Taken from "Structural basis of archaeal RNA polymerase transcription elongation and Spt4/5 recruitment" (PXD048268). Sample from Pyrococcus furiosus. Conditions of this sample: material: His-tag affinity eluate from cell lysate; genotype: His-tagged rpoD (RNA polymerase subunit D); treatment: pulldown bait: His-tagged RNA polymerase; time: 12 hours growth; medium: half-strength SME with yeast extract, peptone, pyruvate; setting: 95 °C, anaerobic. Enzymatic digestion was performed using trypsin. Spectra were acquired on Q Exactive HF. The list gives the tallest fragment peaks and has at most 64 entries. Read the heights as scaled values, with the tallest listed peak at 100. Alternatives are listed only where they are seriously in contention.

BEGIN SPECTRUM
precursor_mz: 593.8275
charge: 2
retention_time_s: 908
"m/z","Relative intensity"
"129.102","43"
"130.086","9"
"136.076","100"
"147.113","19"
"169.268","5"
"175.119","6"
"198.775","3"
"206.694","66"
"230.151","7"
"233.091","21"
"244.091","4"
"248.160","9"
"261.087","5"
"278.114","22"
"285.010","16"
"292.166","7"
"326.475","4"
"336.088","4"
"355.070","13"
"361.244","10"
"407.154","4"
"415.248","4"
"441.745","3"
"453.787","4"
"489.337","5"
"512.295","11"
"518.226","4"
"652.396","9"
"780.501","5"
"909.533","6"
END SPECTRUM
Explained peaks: 147.113 = y1+ | 248.160 = y2+ | 361.244 = y3+ | 489.337 = y4+ | 652.396 = y5+ | 780.501 = y6+ | 909.533 = y7+ | 512.295 = y8++ | 278.114 = b2+ | 407.154 = b3+ | 129.102 = y1-H2O+ | 130.086 = y1-NH3+ | 230.151 = y2-H2O+ | 261.087 = b2-NH3+ | 518.226 = b4-NH3+ | 244.091 = int. NE | 292.166 = int. KY | 136.076 = imm(Y)
Peptide call: YNEKYKLTK
Posterior probability: 0.99
Alternative assignments: none in contention
Mods: none; Elemental formula: C55H87N13O16; Calculated monoisotopic mass: 1185.6394 Da; Share of listed intensity explained: 65%; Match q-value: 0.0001; From protein: DNA-directed RNA polymerase subunit Rpo1C (rpo1C, Q8U0M5); Position in protein: 33-41; Precursor neutral mass: 1185.640 Da